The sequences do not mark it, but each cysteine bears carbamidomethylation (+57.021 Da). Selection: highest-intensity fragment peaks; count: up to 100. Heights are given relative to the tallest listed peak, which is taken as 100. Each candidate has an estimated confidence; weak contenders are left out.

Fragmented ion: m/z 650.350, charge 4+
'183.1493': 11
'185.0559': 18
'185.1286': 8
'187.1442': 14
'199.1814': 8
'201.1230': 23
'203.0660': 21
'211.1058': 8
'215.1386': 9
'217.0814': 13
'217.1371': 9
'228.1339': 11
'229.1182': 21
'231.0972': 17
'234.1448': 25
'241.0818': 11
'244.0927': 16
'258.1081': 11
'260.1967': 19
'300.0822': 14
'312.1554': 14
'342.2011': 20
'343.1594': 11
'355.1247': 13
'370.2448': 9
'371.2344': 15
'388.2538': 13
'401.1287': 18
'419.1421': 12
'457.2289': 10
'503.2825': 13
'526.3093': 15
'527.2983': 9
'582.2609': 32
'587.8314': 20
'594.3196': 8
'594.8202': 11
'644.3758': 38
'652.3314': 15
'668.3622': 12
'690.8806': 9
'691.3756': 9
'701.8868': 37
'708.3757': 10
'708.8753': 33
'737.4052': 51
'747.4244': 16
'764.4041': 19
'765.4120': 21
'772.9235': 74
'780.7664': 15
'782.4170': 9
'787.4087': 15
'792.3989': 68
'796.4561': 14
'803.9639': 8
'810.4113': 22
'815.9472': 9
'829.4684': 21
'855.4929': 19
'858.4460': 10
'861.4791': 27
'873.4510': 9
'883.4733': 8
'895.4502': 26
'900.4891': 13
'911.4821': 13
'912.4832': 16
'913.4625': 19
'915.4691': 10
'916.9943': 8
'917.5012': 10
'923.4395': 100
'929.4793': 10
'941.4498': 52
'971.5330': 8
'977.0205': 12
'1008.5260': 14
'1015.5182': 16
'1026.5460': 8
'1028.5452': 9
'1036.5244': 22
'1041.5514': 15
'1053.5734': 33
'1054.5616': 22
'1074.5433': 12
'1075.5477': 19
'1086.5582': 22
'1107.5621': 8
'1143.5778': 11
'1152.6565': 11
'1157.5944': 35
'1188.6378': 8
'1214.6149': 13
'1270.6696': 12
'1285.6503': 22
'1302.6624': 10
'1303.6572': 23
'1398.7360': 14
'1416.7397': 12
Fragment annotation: {"260.1967": "y2 +LK", "388.2538": "y3 +Q", "503.2825": "y4 +D", "855.4929": "y8", "587.8314": "y10^2+ +YR", "644.3758": "y11^2+ +I", "701.8868": "y12^2+ +D", "737.4052": "y13^2+ +A", "772.9235": "y14^2+ +A", "829.4684": "y15^2+ +I", "780.7664": "y21^3+", "810.4113": "b7", "941.4498": "b8 +M", "370.2448": "y3-18", "764.4041": "y14-17^2+", "241.0818": "b2-18", "355.1247": "b3-18", "582.2609": "b5-18", "792.3989": "b7-18", "923.4395": "b8-18", "1036.5244": "b9-18", "1107.5621": "b10-18", "231.0972": "a2", "782.4170": "a7", "258.1081": "int(AAD)", "526.3093": "int(PLMIA)"}
Peptide: EENARPLMIAADIYRPAAIDQLK, confident
Formula: C114H188N32O35S
Calculated mass: 2597.3636 Da
Share of listed intensity explained: 41%
Cleavages seen: 12 of 22
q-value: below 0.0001
Taxon: Streptococcus mutans
Neutral mass: 2597.371 Da

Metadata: Source species: Streptococcus mutans serotype C. Experimental condition: material: cytoplasmic membrane; medium: Terleckyj defined medium; genotype: srtA deletion. Proteins were subjected to digestion with trypsin. MS/MS acquired on Q Exactive HF.